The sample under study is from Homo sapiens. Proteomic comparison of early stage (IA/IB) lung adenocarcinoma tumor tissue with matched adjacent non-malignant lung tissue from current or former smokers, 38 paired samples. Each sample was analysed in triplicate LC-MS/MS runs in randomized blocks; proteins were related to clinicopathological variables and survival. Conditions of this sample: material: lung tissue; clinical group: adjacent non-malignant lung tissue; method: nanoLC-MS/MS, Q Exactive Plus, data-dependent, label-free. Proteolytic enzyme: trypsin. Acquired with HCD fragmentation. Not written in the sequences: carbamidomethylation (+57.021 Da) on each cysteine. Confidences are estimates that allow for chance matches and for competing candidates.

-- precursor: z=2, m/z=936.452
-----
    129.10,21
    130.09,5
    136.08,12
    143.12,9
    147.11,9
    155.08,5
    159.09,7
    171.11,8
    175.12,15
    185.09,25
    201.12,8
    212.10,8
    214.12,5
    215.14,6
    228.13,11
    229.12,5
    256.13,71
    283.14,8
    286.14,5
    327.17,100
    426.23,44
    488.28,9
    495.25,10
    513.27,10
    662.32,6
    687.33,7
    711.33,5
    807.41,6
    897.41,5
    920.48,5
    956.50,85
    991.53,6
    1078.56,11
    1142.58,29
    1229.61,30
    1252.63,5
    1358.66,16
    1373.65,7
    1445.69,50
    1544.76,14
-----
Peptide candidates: {"[+43.0058]-AAAAVSESWPELELAER": "fairly confident"}
Mods: carbamylation on the N-terminus; Theoretical neutral mass: 1870.9061 Da; Protein: Leucine-rich repeat-containing protein 47 (LRRC47, Q8N1G4); Position in protein: 2-18; Organism: Homo sapiens; Order taken from the database: A1-A4, P10-E13, L14-E16
Matched peaks: immonium W = 159.09, y1 = 175.12, int(AAA) = 214.12, y4 = 488.28, y8 = 956.50, y9 = 1142.58, y10 = 1229.61, y11 = 1358.66, y12 = 1445.69, y13 = 1544.76